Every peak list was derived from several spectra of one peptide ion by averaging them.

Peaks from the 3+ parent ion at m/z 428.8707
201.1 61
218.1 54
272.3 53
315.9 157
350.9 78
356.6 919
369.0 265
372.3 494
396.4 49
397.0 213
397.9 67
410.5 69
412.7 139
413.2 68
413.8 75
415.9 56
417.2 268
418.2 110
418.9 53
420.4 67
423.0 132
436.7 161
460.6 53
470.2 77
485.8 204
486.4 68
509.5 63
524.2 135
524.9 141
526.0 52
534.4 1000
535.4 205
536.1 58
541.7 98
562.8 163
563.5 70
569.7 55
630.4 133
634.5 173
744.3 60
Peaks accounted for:
470.2	y_3 +WHK
630.4	y_4 +C(cam)
315.9	y_4 2+
372.3	y_5 2+ +I
436.7	y_6 2+ +Q
485.8	y_7 2+ +V
534.4	y_8 2+ +P
356.6	y_8 3+
562.8	y_9 2+ +G
218.1	b_2 +C(cam)G
569.7	b_9 2+
524.2	b_5-H2O
423.0	p-H2O 3+
Possible sequences:
  C(cam)GPVQIC(cam)WHK - 99%
Modifications: carbamidomethylation on C1 and carbamidomethylation on C7
Calculated mass: 1283.5903 Da
Bond coverage: 8 of 9
Order not shown by the fragments: W8-H9

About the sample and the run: The analysed material came from Escherichia coli. MS/MS fragmentation: CID. MS2 resolution: low (0.5 m/z tolerance).